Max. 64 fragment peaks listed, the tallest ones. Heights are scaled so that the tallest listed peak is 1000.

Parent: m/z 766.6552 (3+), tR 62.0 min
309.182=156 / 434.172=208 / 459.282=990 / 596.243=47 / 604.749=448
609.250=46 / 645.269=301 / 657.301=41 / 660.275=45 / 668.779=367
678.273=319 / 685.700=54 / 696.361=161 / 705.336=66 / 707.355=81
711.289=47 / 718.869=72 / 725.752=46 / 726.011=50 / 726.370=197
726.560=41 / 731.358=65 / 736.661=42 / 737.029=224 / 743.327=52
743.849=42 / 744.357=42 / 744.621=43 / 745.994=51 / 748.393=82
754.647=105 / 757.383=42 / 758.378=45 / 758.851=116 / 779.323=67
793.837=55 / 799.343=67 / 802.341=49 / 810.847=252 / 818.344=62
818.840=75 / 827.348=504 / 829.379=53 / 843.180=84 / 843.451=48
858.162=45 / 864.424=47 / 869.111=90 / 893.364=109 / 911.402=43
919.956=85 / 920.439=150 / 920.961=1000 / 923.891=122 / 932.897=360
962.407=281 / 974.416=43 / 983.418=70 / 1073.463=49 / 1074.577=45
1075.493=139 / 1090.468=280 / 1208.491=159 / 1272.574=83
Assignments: 609.25 = y5 | 678.27 = y6 | 779.32 = y7 | 893.36 = y8 | 1208.49 = y11 | 604.75 = y11^2+ | 668.78 = y12^2+ | 827.35 = y15^2+ | 932.90 = y17^2+ | 983.42 = y18^2+ | 434.17 = b4 | 645.27 = b6 | 799.34 = b8 | 962.41 = b9 | 1090.47 = b10 | 818.34 = y15-H2O^2+ | 818.84 = y15-NH3^2+ | 923.89 = y17-H2O^2+ | 974.42 = y18-H2O^2+ | 657.30 = int. PNPGYQ
Best candidate: NSMTPNPGYQPSMNTS[-18.0106]DMMGR
Posterior probability: 85%
Mods: dehydration on S16 | Elemental formula: C92H144N28O33S4 | Error: +4.5 ppm

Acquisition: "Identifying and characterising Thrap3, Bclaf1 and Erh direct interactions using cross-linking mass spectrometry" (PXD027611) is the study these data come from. Organism of origin: Mus musculus. Sample details: strain: mouse embryonic stem cells; material: nuclear extract; treatment: DSSO cross-linking; extract: anti-ARID1A immunoprecipitation, high-pH reversed-phase fractionated. The proteins underwent trypsin digestion. Mass spectrometer Orbitrap Fusion Lumos, fragmentation CID.